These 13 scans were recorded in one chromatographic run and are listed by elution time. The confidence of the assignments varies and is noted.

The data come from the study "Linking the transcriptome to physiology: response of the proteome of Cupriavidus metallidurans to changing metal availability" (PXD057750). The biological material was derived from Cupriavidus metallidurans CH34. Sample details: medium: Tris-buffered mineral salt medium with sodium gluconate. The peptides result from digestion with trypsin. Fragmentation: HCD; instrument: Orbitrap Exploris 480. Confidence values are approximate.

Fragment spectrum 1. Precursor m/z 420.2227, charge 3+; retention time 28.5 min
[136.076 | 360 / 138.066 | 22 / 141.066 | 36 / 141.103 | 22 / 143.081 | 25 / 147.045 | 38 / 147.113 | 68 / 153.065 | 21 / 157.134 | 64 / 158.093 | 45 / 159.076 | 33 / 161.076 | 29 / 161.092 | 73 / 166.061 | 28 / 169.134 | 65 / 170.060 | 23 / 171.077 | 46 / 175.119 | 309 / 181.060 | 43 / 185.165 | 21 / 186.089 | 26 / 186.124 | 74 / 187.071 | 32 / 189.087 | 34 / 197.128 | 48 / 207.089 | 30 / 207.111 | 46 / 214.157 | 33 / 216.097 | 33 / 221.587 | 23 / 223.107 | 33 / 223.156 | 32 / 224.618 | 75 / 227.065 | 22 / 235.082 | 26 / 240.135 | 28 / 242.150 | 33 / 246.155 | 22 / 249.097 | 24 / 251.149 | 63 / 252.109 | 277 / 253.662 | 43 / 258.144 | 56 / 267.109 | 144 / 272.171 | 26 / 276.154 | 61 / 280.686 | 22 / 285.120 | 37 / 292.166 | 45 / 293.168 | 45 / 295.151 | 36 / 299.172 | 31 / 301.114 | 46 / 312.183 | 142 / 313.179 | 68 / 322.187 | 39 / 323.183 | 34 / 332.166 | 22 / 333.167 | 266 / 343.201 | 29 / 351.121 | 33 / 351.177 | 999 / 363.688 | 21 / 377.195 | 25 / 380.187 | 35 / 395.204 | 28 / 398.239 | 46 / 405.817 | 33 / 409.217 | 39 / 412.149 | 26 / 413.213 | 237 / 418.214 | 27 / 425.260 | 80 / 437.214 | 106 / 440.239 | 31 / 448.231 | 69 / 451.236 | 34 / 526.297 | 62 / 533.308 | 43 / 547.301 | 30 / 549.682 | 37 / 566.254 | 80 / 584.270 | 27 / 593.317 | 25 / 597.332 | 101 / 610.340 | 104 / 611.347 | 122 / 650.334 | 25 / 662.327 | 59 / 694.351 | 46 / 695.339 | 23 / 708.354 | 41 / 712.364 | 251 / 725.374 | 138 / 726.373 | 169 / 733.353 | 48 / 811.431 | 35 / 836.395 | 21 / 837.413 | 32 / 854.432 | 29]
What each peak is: nothing assigned
Potential peptides: not identified

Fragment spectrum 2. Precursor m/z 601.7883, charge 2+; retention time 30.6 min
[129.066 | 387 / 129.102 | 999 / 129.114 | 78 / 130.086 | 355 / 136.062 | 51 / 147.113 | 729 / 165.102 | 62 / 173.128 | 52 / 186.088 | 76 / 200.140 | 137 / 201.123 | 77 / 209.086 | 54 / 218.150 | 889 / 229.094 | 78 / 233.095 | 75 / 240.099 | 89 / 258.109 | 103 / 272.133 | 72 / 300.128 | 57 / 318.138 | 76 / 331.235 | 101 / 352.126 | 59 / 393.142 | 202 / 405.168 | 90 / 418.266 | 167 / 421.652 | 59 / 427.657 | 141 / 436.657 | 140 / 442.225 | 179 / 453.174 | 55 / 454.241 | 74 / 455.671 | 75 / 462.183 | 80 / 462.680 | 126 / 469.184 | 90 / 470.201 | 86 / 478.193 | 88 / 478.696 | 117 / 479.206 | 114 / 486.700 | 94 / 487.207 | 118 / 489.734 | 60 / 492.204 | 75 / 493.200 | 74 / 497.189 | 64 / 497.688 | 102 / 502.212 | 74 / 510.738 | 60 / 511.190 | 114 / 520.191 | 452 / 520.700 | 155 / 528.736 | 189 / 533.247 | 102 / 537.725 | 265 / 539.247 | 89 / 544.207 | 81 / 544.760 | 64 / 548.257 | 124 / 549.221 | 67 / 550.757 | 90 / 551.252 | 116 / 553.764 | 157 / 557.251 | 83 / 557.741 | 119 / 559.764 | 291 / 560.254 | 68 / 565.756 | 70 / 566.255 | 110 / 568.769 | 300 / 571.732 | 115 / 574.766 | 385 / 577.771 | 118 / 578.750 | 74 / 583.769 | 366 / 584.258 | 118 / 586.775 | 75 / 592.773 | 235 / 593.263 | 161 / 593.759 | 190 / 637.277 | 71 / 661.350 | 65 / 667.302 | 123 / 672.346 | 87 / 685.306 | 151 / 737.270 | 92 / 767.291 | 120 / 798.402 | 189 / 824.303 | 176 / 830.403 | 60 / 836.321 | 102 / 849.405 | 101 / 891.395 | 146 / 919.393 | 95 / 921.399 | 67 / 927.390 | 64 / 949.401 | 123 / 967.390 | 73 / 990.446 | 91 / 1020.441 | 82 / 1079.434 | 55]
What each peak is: {"y1": 147.113, "y2": 218.150, "y7": 798.402, "b2": 258.109, "y1-H2O": 129.102, "y1-NH3": 130.086, "y2-H2O": 200.140, "y2-NH3": 201.123, "b2-H2O": 240.099, "precursor-H2O 2+": 592.773}
Potential peptides:
#1 EQFPPEQEAK - 60%
#2 something unlisted - 40%

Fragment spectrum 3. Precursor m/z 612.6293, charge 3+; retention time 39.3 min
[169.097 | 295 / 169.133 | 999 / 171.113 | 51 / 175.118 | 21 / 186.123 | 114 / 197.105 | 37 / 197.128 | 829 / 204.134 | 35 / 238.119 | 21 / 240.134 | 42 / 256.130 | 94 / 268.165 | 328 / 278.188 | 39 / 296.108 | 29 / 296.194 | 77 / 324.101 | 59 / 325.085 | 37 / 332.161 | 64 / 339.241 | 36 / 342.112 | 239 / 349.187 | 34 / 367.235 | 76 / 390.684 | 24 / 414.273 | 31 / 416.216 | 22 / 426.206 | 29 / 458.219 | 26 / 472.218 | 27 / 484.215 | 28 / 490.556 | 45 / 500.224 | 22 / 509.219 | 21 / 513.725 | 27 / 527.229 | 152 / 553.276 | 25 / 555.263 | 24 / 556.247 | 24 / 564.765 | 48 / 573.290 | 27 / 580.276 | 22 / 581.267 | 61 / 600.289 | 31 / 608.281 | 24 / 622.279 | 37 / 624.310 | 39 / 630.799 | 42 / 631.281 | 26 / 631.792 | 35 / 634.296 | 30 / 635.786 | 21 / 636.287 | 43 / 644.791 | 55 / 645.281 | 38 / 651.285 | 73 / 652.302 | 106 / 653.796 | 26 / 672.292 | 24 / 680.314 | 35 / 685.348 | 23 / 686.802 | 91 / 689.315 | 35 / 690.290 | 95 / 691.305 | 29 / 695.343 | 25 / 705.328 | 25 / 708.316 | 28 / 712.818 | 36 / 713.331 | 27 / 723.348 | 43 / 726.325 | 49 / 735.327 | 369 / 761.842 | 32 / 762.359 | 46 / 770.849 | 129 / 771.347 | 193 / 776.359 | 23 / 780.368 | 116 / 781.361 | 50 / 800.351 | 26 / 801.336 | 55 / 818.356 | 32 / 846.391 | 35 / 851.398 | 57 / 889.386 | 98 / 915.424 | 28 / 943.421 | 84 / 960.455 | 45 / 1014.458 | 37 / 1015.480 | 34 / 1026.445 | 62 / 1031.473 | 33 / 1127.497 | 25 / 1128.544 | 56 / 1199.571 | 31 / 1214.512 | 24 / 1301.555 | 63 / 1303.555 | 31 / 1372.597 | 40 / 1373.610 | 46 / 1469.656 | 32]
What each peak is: nothing assigned
Potential peptides: no confident match

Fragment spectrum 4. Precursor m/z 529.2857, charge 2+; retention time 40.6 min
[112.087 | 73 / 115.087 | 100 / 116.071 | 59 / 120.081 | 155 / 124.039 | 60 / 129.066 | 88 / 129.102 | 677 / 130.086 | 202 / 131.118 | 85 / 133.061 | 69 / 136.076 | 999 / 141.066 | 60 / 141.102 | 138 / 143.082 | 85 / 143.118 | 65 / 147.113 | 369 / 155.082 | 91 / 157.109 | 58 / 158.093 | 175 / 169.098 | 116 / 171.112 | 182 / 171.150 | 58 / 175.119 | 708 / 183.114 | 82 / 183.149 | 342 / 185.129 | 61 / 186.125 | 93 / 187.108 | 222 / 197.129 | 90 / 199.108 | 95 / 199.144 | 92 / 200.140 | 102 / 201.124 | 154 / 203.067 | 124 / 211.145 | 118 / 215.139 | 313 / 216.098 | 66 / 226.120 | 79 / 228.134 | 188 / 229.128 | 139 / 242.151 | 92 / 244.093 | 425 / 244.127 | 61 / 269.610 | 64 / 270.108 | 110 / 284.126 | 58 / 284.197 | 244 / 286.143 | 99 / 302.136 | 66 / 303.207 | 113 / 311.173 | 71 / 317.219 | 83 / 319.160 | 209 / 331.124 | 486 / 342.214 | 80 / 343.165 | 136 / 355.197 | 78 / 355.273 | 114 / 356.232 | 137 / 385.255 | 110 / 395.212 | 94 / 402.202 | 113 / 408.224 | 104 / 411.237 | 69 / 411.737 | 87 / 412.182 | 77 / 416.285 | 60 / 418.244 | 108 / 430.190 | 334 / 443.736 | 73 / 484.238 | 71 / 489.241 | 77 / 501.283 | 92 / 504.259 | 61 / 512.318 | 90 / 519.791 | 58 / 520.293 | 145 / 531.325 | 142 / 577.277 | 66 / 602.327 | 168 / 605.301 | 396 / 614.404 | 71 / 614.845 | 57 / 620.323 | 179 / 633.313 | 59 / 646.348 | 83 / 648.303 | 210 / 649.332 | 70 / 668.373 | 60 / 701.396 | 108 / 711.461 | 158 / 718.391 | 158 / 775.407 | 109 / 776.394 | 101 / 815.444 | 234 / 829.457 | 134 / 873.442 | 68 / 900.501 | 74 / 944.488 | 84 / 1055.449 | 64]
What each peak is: {"y1": 175.119, "y5": 489.241, "y6": 602.327, "y7": 701.396, "y9": 829.457, "y10": 944.488, "b3": 286.143, "y1-H2O": 157.109, "y1-NH3": 158.093, "a2": 201.124, "R-NH3 immonium": 112.087}
Potential peptides:
#1 LDGAVIAEGGR - 90%
#2 EIPITSQNR - 5%
The evidence is split between these peptides.
From protein: General secretion pathway protein H (gspH, Q1LHW9)
Further peaks fit a co-eluting peptide: GREFSAYEDLKDR, 3+, precursor 529.26. Ions: y3 418.244, y4 531.325, b5 577.277, b9 1055.449

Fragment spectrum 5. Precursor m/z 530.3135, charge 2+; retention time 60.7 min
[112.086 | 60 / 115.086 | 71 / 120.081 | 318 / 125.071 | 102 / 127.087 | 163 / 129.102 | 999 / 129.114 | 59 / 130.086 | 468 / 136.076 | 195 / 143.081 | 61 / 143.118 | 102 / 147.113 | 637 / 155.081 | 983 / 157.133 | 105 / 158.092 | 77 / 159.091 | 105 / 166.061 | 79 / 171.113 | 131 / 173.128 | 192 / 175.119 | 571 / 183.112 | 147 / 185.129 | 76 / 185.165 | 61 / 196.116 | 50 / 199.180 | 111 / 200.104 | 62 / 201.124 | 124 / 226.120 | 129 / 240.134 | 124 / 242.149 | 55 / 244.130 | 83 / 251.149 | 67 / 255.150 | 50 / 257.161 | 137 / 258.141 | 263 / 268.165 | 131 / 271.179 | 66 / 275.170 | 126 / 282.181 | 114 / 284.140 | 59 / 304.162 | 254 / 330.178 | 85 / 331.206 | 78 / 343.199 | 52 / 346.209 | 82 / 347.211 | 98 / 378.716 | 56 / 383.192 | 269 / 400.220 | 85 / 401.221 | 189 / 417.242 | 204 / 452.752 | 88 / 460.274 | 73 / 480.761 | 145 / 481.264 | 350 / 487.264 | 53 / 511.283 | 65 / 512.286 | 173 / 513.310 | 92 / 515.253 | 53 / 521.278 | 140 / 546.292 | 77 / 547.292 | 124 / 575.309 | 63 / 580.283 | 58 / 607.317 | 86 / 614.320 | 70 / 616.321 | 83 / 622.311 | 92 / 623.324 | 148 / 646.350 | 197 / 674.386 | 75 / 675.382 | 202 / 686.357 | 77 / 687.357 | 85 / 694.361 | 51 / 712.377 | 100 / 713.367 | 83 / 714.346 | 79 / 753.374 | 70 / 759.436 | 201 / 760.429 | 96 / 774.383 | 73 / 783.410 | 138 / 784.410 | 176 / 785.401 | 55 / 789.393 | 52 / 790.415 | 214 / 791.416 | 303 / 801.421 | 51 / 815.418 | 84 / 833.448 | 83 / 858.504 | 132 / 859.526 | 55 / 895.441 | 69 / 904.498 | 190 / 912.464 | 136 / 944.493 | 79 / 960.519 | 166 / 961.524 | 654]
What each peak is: nothing assigned
Potential peptides: no reliable match

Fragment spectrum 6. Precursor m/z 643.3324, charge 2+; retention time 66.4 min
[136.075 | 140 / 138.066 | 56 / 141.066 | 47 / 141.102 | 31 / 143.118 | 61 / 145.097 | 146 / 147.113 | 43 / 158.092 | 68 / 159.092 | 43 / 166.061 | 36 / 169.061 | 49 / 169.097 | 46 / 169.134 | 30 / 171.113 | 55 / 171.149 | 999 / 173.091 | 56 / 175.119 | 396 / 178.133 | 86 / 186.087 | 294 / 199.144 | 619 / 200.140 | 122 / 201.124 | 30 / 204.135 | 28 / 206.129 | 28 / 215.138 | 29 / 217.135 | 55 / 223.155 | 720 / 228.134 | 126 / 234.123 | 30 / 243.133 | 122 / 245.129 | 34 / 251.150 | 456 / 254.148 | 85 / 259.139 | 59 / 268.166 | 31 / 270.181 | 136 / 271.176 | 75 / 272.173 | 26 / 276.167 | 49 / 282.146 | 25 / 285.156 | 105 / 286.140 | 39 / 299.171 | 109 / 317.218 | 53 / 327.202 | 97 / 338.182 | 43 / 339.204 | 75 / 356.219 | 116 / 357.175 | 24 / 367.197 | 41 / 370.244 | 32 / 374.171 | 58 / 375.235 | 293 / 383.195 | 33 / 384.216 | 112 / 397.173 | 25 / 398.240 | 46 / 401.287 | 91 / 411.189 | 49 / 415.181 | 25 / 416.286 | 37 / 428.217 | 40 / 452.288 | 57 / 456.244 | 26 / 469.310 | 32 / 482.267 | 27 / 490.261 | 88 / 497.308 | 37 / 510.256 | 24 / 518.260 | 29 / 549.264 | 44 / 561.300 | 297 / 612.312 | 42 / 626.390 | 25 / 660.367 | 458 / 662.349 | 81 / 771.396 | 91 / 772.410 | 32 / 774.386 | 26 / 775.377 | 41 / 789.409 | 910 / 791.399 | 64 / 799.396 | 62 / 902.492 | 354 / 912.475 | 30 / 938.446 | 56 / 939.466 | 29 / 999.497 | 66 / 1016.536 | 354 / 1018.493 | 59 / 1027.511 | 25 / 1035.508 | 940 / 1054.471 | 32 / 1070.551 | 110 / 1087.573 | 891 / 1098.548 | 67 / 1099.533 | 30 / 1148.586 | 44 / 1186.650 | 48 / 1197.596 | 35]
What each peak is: {"y1": 175.119, "y5": 549.264, "y6": 662.349, "y7": 791.399, "y8": 938.446, "y9": 1035.508, "y9 2+": 518.260, "y10": 1148.586, "b2": 251.150, "y1-NH3": 158.092, "y3-NH3": 374.171, "y9-NH3": 1018.493, "a2": 223.155}
Potential peptides:
#1 HLPFEIGTSER - 95%
From protein: Protozoan/cyanobacterial globin family protein (Rmet_0899, Q1LPZ1)
Further peaks fit a co-eluting peptide: VVANIEVADVTR, 2+, precursor 643.36. Ions: b2 199.144, b3 270.181, y2 276.167, y3 375.235, y4 490.261, b5 497.308, y5 561.300, y6 660.367, y7 789.409, y8 902.492, y9 1016.536, y10 1087.573

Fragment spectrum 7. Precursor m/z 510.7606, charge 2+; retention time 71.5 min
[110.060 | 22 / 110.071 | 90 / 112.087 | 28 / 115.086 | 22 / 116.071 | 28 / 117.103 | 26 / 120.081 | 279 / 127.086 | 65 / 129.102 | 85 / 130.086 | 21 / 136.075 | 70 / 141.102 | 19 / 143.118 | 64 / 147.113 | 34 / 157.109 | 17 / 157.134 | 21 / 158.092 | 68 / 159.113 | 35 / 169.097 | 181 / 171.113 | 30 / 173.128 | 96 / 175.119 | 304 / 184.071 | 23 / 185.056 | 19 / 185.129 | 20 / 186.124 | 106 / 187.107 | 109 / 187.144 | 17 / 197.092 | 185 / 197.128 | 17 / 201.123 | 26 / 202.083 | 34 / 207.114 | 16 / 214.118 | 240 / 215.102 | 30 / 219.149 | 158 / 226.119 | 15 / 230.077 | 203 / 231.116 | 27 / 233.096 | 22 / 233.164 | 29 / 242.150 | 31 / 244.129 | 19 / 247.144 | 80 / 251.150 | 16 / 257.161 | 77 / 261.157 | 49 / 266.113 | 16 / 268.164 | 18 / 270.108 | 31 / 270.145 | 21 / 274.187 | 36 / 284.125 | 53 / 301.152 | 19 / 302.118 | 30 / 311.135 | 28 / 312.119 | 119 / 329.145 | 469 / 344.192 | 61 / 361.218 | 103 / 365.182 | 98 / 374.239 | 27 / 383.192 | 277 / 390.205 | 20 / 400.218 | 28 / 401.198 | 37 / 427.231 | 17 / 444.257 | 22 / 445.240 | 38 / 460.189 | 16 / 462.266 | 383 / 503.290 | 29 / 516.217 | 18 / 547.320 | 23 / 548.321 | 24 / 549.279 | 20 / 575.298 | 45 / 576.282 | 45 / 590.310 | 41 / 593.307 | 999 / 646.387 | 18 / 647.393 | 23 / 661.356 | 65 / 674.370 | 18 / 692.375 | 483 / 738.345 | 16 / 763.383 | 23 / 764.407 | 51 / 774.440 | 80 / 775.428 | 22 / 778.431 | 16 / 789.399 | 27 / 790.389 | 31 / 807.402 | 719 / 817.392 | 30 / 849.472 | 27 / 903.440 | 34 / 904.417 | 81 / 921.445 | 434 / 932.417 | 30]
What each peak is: nothing assigned
Potential peptides: unidentified

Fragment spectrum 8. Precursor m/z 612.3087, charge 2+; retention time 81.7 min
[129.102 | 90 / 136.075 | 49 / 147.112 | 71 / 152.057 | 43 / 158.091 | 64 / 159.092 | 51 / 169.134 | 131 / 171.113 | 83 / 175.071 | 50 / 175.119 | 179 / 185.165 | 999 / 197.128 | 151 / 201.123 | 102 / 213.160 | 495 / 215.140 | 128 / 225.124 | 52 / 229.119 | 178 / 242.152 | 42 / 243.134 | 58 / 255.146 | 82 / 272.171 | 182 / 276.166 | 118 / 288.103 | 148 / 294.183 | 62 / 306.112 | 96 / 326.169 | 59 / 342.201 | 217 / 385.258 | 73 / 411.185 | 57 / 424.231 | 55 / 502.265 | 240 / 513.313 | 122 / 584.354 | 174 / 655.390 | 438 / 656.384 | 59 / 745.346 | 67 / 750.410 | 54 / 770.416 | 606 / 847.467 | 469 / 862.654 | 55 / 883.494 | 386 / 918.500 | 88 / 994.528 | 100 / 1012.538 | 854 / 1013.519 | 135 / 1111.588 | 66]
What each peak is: {"y1": 175.119, "y6": 750.410, "y7": 847.467, "y8": 918.500, "b2": 175.071, "b3": 306.112, "y1-NH3": 158.091, "b3-H2O": 288.103}
Potential peptides:
#1 SSMAPTLVFDR - 85%
#2 something unlisted - 15%
From protein: Glutathione hydrolase proenzyme (ggt, Q1LPS0)
Further peaks fit a co-eluting peptide: LVELDAAQLPR, 2+, precursor 612.85. Ions: b2 213.160, y2 272.171, b3 342.201, y3 385.258, y4 513.313, y5 584.354, y6 655.390, y7 770.416, y8 883.494, y9 1012.538

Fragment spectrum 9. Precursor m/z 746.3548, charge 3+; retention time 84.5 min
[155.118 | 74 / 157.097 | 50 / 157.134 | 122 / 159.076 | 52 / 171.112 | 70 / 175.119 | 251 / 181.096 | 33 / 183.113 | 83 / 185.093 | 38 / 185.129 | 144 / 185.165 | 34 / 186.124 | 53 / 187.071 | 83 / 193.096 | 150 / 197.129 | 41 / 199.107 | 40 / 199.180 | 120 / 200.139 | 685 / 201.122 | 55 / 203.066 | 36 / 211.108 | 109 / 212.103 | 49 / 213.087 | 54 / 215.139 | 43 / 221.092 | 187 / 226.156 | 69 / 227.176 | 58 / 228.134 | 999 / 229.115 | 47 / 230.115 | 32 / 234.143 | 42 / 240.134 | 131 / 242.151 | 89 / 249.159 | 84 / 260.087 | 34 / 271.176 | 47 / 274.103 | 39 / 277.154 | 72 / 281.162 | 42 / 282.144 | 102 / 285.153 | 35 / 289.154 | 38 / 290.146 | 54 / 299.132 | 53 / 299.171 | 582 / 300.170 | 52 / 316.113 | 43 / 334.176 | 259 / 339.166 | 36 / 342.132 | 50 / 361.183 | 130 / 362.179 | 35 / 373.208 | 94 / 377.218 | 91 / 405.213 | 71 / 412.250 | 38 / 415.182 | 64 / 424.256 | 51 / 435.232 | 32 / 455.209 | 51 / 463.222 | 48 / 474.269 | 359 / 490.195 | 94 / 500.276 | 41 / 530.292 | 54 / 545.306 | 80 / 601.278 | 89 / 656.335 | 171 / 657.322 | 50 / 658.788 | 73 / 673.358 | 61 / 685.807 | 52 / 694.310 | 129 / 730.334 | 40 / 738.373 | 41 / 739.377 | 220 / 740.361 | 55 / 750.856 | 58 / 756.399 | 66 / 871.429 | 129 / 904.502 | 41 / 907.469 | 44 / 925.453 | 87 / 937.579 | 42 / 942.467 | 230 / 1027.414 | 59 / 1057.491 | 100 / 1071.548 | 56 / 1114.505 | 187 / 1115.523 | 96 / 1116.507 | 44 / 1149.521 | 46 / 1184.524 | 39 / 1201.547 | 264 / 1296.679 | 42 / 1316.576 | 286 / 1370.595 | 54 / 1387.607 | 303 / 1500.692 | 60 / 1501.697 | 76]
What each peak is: nothing assigned
Potential peptides: unknown

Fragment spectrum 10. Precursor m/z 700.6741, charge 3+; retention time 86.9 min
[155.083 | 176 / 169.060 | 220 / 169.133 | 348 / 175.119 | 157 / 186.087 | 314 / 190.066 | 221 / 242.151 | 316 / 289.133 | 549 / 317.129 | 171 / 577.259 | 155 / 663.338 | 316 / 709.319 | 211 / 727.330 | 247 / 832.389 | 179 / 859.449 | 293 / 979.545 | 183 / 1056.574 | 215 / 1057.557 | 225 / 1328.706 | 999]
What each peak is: nothing assigned
Potential peptides: no peptide assigned

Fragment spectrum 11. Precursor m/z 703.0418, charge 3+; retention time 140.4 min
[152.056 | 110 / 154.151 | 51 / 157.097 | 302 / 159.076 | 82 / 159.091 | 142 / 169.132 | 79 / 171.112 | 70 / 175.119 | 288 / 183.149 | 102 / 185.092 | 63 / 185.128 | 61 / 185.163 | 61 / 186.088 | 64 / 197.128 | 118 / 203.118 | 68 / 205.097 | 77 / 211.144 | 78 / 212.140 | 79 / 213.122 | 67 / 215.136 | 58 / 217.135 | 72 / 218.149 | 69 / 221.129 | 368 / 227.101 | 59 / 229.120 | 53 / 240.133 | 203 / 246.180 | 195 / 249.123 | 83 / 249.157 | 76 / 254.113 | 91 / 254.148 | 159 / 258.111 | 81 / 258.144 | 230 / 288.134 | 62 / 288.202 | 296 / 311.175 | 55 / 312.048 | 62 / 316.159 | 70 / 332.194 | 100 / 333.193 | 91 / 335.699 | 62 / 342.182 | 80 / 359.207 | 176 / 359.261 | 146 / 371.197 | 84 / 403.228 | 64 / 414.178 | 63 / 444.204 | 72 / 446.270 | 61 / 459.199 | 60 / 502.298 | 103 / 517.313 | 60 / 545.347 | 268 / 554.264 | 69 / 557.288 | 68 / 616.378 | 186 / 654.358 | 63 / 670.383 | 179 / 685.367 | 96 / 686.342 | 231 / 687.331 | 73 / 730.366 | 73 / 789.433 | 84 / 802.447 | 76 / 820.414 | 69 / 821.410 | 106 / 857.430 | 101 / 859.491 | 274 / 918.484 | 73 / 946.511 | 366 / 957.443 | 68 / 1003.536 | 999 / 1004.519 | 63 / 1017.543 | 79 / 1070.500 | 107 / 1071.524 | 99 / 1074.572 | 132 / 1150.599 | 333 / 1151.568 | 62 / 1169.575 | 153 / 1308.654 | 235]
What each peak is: {"y1": 175.119, "y2": 288.202, "y3": 403.228, "y4": 502.298, "y7": 789.433, "y8": 918.484, "y9": 1017.543, "y10": 1074.572, "a2": 249.157}
Potential peptides:
#1 YLSPTMQLVGVESSIVDIR - 90%
From protein: Lipopolysaccharide biosynthesis protein (Rmet_2737, Q1LJR6)

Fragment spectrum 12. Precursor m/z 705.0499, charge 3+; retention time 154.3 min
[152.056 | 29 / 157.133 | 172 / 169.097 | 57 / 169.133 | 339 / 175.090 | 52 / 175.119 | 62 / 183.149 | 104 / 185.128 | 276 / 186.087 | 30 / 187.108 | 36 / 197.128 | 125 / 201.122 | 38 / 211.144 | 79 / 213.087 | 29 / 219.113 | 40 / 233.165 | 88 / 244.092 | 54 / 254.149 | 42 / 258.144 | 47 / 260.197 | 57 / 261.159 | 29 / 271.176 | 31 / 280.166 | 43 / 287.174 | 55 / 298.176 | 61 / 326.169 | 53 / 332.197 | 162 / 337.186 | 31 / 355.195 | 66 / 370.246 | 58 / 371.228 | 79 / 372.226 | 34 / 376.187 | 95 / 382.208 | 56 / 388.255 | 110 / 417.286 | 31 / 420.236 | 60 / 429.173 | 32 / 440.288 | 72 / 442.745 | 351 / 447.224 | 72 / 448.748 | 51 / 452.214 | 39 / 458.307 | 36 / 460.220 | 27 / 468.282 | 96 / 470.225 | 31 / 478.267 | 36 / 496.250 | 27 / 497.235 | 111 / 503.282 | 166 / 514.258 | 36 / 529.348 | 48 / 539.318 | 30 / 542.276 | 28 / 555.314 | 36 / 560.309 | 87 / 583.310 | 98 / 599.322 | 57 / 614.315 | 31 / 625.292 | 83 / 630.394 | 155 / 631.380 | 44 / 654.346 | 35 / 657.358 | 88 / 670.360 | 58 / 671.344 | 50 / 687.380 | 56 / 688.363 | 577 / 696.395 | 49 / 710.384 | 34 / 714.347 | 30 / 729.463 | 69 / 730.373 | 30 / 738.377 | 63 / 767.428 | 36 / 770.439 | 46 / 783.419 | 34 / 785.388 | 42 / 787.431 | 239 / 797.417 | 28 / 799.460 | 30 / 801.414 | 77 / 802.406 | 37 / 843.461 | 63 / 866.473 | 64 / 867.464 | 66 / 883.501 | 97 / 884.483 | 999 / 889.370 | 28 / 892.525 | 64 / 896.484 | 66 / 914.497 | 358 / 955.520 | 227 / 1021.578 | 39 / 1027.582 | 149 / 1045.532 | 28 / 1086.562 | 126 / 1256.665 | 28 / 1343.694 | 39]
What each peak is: {"y2": 260.197, "y3": 388.255, "y6": 687.380, "y8": 883.501, "b2": 185.128, "b3": 332.197, "b5": 560.309, "b6": 657.358, "b7": 770.439, "b9": 914.497, "b10": 1027.582, "y3-H2O": 370.246, "y3-NH3": 371.228, "y6-NH3": 670.360, "y8-NH3": 866.473, "y18-H2O 2+": 955.520, "b9-H2O": 896.484, "a2": 157.133, "internal-PVG": 254.149, "internal-LSG": 258.144, "internal-PLS-H2O": 280.166, "internal-PLS": 298.176, "internal-IDP": 326.169, "internal-PLSG": 355.195, "internal-FID": 376.187, "internal-PVGQ": 382.208, "internal-AFID": 447.224, "internal-PLSGL": 468.282, "internal-PVGQN": 496.250, "internal-PLSGLM": 599.322}
Potential peptides:
#1 IAFIDPLSGLMAPVGQNQLK picked at isotope +1 - 90%
Further peaks fit a co-eluting peptide: LDDAGM[Oxidation]AAQMAEYVTAAVLR, 3+, precursor 704.67. Ions: y1 175.119, y4 458.307, y5 529.348, y6 630.394, y7 729.463, b9 889.370, y8 892.525

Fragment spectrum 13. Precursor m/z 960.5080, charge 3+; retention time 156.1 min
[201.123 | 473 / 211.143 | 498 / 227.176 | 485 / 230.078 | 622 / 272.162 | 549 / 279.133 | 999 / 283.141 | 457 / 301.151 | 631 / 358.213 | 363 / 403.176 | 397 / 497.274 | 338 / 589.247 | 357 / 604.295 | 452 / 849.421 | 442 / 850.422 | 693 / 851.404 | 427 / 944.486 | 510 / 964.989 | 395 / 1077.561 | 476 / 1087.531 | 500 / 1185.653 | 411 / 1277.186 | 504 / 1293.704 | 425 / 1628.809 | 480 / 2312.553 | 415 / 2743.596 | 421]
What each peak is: {"y8": 849.421, "b2": 201.123, "b13-NH3": 1293.704}
Potential peptides:
#1 SLSLKPTSPASIQTGTAQYVNDSTLTAK - 50%
#2 something unlisted - 50%